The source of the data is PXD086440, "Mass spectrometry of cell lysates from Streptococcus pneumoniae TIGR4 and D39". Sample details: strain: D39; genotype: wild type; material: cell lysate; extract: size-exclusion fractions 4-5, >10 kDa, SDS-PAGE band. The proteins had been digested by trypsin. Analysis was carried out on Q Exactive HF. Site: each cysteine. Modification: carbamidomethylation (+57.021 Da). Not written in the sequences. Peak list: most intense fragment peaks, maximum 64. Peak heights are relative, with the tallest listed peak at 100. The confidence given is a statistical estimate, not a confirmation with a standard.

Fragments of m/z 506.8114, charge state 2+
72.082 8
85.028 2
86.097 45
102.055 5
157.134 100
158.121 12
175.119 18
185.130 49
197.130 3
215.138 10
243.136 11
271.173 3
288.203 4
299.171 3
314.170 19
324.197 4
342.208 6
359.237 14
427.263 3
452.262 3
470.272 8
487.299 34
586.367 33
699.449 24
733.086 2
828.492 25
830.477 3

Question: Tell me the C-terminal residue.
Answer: That is arginine (R).

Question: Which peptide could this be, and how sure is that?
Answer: ALELVQALR
Match confidence: 99%

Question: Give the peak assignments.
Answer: 72.082 [Imm-V] | 86.097 [Imm-L/I] | 102.055 [Imm-E] | 157.134 [a2] | 175.119 [y1] | 185.130 [b2] | 215.138 [int. LE-CO] | 243.136 [int. LE] | 271.173 [y2-NH3] | 288.203 [y2] | 299.171 [int. VQA] | 314.170 [b3] | 342.208 [y3-NH3] | 359.237 [y3] | 470.272 [y4-NH3] | 487.299 [y4] | 586.367 [y5] | 699.449 [y6] | 828.492 [y7]

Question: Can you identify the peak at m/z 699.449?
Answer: You are looking at y6 at m/z 699.449, which corresponds to the last 6 residues (LVQALR), charge 1+.

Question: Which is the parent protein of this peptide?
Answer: Histidine--tRNA ligase (hisS, Q04I50, Streptococcus pneumoniae), residues 344 to 352.

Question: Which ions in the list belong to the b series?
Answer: b2 and b3.

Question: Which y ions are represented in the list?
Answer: y1, y2, y3, y4, y5, y6 and y7.